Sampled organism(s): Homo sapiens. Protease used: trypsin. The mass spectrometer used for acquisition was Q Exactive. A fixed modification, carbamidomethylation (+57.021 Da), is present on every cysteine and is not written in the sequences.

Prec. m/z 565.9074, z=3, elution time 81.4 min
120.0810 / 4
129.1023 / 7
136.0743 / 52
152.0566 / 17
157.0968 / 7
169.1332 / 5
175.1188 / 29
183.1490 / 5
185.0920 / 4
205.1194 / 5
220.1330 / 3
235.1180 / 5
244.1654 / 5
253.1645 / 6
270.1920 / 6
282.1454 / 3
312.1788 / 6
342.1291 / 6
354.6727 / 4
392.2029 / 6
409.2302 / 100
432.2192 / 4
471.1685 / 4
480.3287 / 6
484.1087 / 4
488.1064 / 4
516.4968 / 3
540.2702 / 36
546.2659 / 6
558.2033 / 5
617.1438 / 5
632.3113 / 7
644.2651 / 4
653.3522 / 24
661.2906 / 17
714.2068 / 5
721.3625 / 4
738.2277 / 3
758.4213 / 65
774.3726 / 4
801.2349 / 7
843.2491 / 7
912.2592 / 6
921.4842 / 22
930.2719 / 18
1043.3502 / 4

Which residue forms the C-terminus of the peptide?
Arginine, written R.

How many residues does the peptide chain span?
Length: 13 residues.

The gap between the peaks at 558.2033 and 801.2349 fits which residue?
For a gap of 243.0316, the match is tyrosine (Y) with phosphorylation, with residue mass 243.0297.

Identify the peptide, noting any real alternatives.
SPEDEY[Phospho]ELLMPHR
Probability: 98%

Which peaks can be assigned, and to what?
  136.0743 Imm-Y
  157.0968 a(2)
  175.1188 y(1)
  185.0920 b(2)
  205.1194 y(3)++
  235.1180 internal-PH
  312.1788 y(2)
  342.1291 internal-PED
  392.2029 y(3)-NH3
  409.2302 y(3)
  471.1685 internal-PEDE
  488.1064 internal-DEY[Phospho]
  540.2702 y(4)
  558.2033 b(5)
  617.1438 internal-EDEY[Phospho]
  653.3522 y(5)
  801.2349 b(6)
  843.2491 internal-PEDEY[Phospho]E
  912.2592 b(7)-H2O
  930.2719 b(7)
  1043.3502 b(8)
Likely also present: LRPIYDYLDNGNNK/3 at m/z 565.62, with b(2) 270.1920, y(4) 432.2192, b(4) 480.3287, y(5) 546.2659, y(6) 661.2906, b(6) 758.4213, y(7) 774.3726, b(7) 921.4842